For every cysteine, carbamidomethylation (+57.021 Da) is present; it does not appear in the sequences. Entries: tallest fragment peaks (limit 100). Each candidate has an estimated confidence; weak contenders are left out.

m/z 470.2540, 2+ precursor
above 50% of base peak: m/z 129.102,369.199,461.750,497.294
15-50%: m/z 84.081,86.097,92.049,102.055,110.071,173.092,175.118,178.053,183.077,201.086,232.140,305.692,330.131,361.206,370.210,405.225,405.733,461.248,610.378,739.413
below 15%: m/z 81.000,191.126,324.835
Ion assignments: 175.118 y1 +R; 232.140 y2 +G; 369.199 y3 +H; 497.294 y4 +K; 610.378 y5 +I; 305.692 y5^2; 739.413 y6 +E; 370.210 y6^2; 405.733 y7^2 +A; 201.086 b2 +EA; 330.131 b3 +E; 361.206 y6-H2O^2; 183.077 b2-H2O; 102.055 a1; 173.092 a2; 461.248 p-H2O^2; 84.081 immonium K-NH3; 86.097 immonium L/I; 110.071 immonium H; 461.750 p-H2O^2 M+1
Suggested sequence: EAEIKHGR
Probability correct: 50%
Close rivals: EAELKHGR (50%)
Mass alone cannot separate the I and L versions.
Observed mass: 938.493 Da

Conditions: Seawater sequentially filtered (10, 3, 0.2 µm); 0.2 µm filter proteins extracted, TCA precipitated, SDS-PAGE separated into 20 gel slices, in-gel trypsin digestion; label-free LC-MS/MS on Q Exactive. Sample details: organism: bacterioplankton community (unclassified bacteria); material: seawater, 0.2-3 µm filter fraction (free-living bacteria); setting: coastal North Sea, 1 m depth, spring phytoplankton bloom; time: sampling day 7; time of day: 9 pm (late); fraction: gel slice 19. Enzyme used for proteolysis: trypsin. These are HCD spectra acquired on Q Exactive.